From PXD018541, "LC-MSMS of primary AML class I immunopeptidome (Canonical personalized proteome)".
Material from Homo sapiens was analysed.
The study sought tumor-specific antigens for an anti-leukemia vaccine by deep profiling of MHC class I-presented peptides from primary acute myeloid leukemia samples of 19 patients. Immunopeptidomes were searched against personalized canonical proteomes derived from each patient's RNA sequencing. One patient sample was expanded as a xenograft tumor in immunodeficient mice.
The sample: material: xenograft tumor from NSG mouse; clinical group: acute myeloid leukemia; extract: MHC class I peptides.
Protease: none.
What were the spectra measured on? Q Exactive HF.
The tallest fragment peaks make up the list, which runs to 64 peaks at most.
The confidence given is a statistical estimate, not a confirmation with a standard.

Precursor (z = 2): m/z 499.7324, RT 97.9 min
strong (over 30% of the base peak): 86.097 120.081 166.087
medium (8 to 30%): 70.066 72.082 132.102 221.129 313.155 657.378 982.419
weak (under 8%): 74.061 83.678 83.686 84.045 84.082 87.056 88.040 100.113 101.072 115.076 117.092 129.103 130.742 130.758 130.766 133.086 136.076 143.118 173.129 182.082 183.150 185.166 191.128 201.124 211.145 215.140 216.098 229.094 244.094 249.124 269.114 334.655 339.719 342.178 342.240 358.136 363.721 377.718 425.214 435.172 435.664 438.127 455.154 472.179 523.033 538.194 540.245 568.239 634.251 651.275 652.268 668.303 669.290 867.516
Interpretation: NENGGITFF, 99%
Modifications: none; Calculated mass: 997.4505 Da; Precursor mass error: -0.3 ppm; Bonds covered: 5 of 8; From protein: Retinoblastoma-like protein 2 (RBL2, Q08999); Residues: 752-760; Species: Homo sapiens; Precursor neutral mass: 997.450 Da; Order taken from the database: N1-E2, I6-T7
Fragment assignments: y_1 (166.087), y_2 (313.155), b_2 (244.094), b_3 (358.136), b_5 (472.179), b_5-NH3 (455.154), b_6-NH3 (568.239), b_7-H2O (668.303), b_7-NH3 (669.290), a_1 (87.056), a_2 (216.098), internal-IT (215.140), internal-TF-CO (221.129), internal-NGG (229.094), internal-TF (249.124), internal-NGGI (342.178), immonium T (74.061), immonium E-H2O (84.045), immonium L/I (86.097), immonium F (120.081)